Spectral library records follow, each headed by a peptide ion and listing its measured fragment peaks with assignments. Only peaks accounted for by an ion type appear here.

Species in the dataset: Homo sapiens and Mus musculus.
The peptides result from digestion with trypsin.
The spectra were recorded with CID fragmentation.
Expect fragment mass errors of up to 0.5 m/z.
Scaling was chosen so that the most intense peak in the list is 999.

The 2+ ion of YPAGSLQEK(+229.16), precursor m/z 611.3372
233.15: 110 "a2"
260.94: 138 "b2"
332.08: 113 "b3"
361.17: 47 "a4"
376.31: 378 "y1"
458.20: 77 "b5-H2O"
481.40: 69 "y7++"
505.28: 506 "y2"
506.24: 32 "y2 isotope"
529.86: 999 "y8++"
561.24: 96 "a6"
571.27: 109 "b6-H2O"
589.25: 270 "b6"
602.37: 428 "prec-H2O++"
616.29: 65 "y3-NH3"
633.32: 482 "y3"
634.12: 39 "y3 isotope"
717.39: 72 "b7"
746.43: 310 "y4"
833.41: 172 "y5"
846.39: 90 "b8"
890.46: 478 "y6"
891.47: 40 "y6 isotope"
961.53: 291 "y7"
1058.51: 33 "y8"
Chance of being right: 0.99

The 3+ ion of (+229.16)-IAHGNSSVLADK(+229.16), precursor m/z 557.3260
361.65: 72 "b5++"
376.21: 196 "y1"
377.11: 15 "y1 isotope"
405.32: 128 "b6++"
439.77: 274 "b7-H2O++"
448.88: 145 "b7++"
489.34: 999 "b8-H2O++"
491.26: 347 "y2"
492.42: 25 "y2 isotope"
498.27: 572 "b8++"
562.35: 82 "y3"
590.48: 324 "b10++"
647.89: 121 "b11++"
675.46: 543 "y4"
676.51: 65 "y4 isotope"
774.40: 68 "y5"
861.33: 39 "y6"
896.40: 17 "b7"
948.65: 23 "y7"
Chance of being right: 0.99

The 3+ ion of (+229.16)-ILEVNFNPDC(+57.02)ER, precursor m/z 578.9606
338.73: 338 "y5++"
395.71: 141 "y6++"
399.79: 119 "b5++"
456.39: 36 "b2"
464.29: 140 "y3"
469.24: 231 "y7++"
473.33: 552 "b6++"
526.20: 78 "y8++"
530.50: 266 "b7++"
573.18: 41 "prec-H2O+++"
585.34: 260 "b3"
658.18: 71 "y5-H2O"
676.31: 999 "y5"
677.44: 89 "y5 isotope"
684.44: 187 "b4"
790.20: 348 "y6"
791.27: 64 "y6 isotope"
798.51: 591 "b5"
799.41: 102 "b5 isotope"
937.50: 63 "y7"
945.66: 77 "b6"
1042.60: 45 "b7-NH3"
1059.53: 90 "b7"
1060.53: 37 "b7 isotope"
Chance of being right: 0.99